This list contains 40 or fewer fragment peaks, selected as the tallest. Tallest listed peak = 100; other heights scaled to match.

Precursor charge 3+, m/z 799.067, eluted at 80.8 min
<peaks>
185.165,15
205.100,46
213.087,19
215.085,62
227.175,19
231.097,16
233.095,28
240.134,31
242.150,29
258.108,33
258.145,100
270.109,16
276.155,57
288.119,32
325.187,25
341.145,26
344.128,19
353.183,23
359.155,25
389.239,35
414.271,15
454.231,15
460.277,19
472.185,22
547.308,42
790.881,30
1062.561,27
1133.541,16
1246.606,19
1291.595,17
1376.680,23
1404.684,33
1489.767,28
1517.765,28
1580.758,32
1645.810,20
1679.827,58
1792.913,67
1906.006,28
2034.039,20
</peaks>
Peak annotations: 258.145 (y_2-H2O), 1792.913 (y_16), 215.085 (b_2-H2O), 1679.827 (y_15), 276.155 (y_2), 205.100 (a_2), 547.308 (y_5), 389.239 (y_3), 258.108 (internal-EGA), 288.119 (internal-TEG), 1580.758 (y_14), 790.881 (y_14++), 242.150 (internal-GAI), 1906.006 (y_17), 233.095 (b_2), 1062.561 (y_9), 359.155 (internal-TEGA), 472.185 (b_5-H2O), 2034.039 (y_19), 213.087 (internal-TE-H2O), 227.175 (internal-IL), 344.128 (b_3-H2O), 460.277 (y_4), 270.109 (internal-TEG-H2O), 231.097 (internal-TE)
Rank 1: MTEGAILVTNSTDRDMISAIEK
How sure: 0.99
PTMs: none | Monoisotopic mass: 2394.1771 Da | Backbone bonds with an ion: 11 of 21 | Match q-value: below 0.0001 | Protein match: Pyruvate kinase (pyk, A0A0B6AVB4) | Location: 505-526 | Species: Priestia megaterium | Measured neutral mass: 2394.179 Da | Residues the ladder does not order: M1-T2, G4-A5, T9-D13, R14-I17, E21-K22

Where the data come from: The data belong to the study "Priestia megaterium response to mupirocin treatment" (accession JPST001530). The sample originates from Priestia megaterium NBRC 15308 = ATCC 14581. Recorded for this sample: strain: NBRC 15308 (ATCC 14581). Protease: trypsin. The data come from Q Exactive.